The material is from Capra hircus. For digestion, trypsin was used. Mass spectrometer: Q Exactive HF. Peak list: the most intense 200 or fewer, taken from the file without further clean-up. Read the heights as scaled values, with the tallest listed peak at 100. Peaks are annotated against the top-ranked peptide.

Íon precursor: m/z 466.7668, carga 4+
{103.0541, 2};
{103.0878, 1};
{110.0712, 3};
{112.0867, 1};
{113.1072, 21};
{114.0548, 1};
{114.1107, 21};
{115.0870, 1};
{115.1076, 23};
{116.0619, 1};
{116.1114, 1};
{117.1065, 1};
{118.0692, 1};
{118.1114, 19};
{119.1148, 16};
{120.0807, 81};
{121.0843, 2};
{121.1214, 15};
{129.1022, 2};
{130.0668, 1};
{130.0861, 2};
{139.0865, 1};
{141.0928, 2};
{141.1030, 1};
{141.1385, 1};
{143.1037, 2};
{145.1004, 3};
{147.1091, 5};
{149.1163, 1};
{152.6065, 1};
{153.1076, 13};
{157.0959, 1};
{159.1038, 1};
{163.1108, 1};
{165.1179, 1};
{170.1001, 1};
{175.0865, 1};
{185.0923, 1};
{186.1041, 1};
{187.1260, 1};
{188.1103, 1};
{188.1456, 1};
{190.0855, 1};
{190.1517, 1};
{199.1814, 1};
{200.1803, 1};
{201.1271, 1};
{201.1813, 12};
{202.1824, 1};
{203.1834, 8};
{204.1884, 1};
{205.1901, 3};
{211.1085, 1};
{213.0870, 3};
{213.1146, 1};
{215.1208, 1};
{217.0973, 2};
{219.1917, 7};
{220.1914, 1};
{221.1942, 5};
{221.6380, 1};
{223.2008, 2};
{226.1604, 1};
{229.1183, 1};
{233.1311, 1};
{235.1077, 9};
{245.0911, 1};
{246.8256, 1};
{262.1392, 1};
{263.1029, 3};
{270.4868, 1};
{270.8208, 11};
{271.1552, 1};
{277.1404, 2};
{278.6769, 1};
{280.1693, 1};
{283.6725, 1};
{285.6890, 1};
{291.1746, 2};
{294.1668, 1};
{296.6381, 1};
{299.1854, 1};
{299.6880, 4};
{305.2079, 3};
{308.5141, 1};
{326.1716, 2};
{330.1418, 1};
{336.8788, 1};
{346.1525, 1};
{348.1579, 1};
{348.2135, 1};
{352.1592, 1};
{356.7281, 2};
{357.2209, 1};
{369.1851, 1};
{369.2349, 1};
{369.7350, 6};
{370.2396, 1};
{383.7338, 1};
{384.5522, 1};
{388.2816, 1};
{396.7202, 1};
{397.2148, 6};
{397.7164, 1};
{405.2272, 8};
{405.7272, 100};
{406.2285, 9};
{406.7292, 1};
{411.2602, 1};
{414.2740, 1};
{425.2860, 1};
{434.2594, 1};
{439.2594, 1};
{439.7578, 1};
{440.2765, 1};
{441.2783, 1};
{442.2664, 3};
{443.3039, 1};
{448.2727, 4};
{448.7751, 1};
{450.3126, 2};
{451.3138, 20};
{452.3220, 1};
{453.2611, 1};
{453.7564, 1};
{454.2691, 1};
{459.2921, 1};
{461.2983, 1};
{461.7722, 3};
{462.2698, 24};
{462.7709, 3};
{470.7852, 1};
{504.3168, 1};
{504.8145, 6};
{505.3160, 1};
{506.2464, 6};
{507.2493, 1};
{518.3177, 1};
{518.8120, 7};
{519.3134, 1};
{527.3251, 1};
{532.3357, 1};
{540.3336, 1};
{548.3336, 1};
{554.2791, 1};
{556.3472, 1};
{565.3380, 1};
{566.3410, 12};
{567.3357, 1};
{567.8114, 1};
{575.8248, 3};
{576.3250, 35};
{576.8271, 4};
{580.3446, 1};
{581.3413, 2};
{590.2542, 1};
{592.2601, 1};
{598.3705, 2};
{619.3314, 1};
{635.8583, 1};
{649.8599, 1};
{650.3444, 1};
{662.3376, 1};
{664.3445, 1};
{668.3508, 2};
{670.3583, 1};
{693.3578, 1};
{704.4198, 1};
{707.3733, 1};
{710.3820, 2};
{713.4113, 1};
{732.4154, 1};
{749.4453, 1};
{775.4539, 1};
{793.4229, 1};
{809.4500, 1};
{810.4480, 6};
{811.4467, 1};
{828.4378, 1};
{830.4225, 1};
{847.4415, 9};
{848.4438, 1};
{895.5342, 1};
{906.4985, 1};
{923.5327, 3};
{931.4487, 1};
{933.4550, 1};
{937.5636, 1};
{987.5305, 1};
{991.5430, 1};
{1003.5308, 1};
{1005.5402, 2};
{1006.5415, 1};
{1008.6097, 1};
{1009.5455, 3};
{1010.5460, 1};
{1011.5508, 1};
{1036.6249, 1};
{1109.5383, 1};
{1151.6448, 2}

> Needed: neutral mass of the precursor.
It comes to 1863.038 Da, via (m/z − 1.00728) × 4.

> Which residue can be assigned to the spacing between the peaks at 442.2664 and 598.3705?
Measured gap 156.1041 versus residue mass 156.1011: a match to arginine (R).

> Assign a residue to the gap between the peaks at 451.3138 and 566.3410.
The gap amounts to 115.0272; the matching residue is aspartate (D) at residue mass 115.0269.

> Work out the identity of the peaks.
Imm-H 110.0712
Imm-R-NH3 112.0867
tag reporter 113.1072
tag reporter 114.1107
tag reporter 115.1076
tag reporter 116.1114
tag reporter 117.1065
tag reporter 118.1114
tag reporter 119.1148
tag reporter 121.1214
internal PD-CO 185.0923
internal PD 213.0870
b1++ 221.6380
y1++ 226.1604
internal DL 229.1183
internal DF-CO 235.1077
internal DF 263.1029
b4+++ 270.8208
b4+++ 13C 271.1552
y2++ 283.6725
b2-NH3++ 291.1746
b2++ 299.6880
b5+++ 308.5141
internal PDL 326.1716
b3++ 348.2135
internal RPD 369.1851
b7+++ 384.5522
b4-H2O++ 396.7202
b4-NH3++ 397.2148
b4-NH3++ 13C 397.7164
b4++ 405.7272
b4++ 13C 406.2285
b4++ 13C2 406.7292
a1 414.2740
b1 442.2664
y1 451.3138
b5-H2O++ 453.2611
b5-NH3++ 453.7564
b5++ 462.2698
b5++ 13C 462.7709
b6++ 518.8120
b6++ 13C 519.3134
y2-H2O 548.3336
internal PDLID 554.2791
y2 566.3410
b7-NH3++ 567.8114
b7++ 576.3250
b7++ 13C 576.8271
b2-NH3 581.3413
b2 598.3705
b8++ 649.8599
b9++ 707.3733
y3 713.4113
b4-NH3 793.4229
b4 810.4480
b4 13C 811.4467
y4 828.4378
a5 895.5342
b5-NH3 906.4985
b5 923.5327
b6 1036.6249
b7 1151.6448

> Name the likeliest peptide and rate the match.
[+304.2054]-HRPDLIDFDK[+304.2054]
Probability: 99%